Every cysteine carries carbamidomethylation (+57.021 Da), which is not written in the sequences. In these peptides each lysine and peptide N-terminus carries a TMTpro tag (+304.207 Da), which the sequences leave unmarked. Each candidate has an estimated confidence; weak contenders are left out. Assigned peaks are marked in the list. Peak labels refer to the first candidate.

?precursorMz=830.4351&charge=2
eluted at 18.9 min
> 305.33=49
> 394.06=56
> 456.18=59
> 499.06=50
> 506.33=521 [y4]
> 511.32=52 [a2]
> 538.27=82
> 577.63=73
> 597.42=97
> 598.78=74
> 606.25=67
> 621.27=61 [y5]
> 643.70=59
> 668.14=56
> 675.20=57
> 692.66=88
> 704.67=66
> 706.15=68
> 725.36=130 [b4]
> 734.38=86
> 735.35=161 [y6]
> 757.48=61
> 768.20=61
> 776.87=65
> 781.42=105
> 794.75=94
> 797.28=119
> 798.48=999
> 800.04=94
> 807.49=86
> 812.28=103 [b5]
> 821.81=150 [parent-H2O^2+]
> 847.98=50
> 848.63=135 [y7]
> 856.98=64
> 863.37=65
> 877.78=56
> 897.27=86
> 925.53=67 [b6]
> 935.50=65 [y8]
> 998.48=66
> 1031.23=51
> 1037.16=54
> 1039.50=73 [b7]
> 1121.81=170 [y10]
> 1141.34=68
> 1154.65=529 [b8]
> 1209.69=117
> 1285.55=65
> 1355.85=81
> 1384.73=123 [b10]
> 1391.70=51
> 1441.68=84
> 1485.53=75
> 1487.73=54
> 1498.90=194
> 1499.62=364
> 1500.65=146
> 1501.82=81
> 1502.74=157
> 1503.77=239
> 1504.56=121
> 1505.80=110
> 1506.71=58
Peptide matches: {"PHSVSLNDTETR": 0.99}
Modified residues: only the fixed ones | Chemical formula: C63[13C]7H115N19[15N]2O25 | Calculated monoisotopic mass: 1658.8549 Da | Share of listed intensity explained: 31% | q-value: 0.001 | Taxon: Mus musculus

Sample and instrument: The sample was sourced from Mus musculus. Enzymatic digestion was performed using trypsin. For these measurements the instrument was Orbitrap Eclipse and fragmentation was done by CID. Fragment masses are of low resolution, good to about 0.5 m/z.